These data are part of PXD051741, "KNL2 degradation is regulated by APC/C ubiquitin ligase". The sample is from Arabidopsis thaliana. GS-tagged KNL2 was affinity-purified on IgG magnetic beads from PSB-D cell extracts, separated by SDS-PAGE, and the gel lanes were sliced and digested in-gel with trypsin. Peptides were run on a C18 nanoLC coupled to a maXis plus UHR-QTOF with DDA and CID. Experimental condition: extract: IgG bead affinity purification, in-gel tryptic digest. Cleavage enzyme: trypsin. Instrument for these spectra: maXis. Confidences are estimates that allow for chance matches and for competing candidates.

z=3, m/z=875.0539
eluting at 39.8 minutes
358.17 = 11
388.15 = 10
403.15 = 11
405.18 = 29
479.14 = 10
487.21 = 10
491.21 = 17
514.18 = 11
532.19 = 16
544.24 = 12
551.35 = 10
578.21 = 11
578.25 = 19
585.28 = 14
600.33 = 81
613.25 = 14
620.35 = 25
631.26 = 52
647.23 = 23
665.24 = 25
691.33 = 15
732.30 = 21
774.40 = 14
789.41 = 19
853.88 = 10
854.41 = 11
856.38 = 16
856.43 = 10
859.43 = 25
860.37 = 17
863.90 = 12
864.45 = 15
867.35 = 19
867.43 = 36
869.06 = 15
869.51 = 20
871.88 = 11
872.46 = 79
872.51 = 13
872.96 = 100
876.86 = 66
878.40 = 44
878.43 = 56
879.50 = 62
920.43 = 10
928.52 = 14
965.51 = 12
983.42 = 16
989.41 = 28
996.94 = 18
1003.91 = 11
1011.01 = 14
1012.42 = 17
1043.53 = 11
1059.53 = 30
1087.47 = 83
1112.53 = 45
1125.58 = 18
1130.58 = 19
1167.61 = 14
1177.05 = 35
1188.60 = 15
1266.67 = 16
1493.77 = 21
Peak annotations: y5+ (600.33) | y8+ +TNL (928.52) | y9+ +D (1043.53) | y10+ +S (1130.58) | y18++ (996.94) | b4+ (403.15) | b5+ +E (532.19) | b6+ +V (631.26) | b7+ +T (732.30) | b8+ +Q (860.37) | b9+ +E (989.41) | b5-H2O+ (514.18) | b6-H2O+ (613.25) | p-H2O+++ (869.06)
Top candidate: N(deam)GETEVTQEQSDSSSDTNLPQEVK
Chance of being right: 85%
Formula: C104H167N29O50
Error: -0.7 ppm
Cleavages seen: 10 of 23
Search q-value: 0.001
Precursor neutral mass: 2622.140 Da